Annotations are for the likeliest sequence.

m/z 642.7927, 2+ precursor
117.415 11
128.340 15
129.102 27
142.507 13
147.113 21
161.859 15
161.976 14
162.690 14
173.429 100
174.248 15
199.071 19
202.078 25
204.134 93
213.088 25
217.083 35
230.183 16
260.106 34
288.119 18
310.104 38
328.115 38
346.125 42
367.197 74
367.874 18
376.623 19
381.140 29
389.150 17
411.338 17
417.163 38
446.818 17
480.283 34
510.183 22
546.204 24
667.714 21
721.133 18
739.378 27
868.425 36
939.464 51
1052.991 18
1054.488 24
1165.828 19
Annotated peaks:
ion	m/z
y1 +K	147.113
y2 +G	204.134
y3 +Y	367.197
y4 +I	480.283
y6 +MQ	739.378
y7 +E	868.425
y8 +A	939.464
y9 +D	1054.488
b3 +[Acetyl]-STD	346.125
b4 +A	417.163
b5 +E	546.204
y1-H2O	129.102
b2-H2O	213.088
b3-H2O	328.115
internal TD-H2O	199.071
internal TD	217.083
internal MQ	260.106
internal TDA	288.119
internal EMQ	389.150
Best hit: [Acetyl]-STDAEMQIYGK
Confidence: 0.99
Measured neutral mass: 1283.571 Da; Stretches of unproven order: S1-T2, M6-Q7

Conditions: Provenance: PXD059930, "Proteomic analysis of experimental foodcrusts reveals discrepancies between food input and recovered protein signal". Proteins were digested with trypsin. The peptide ions were fragmented by HCD; the mass spectrometer was Orbitrap Fusion.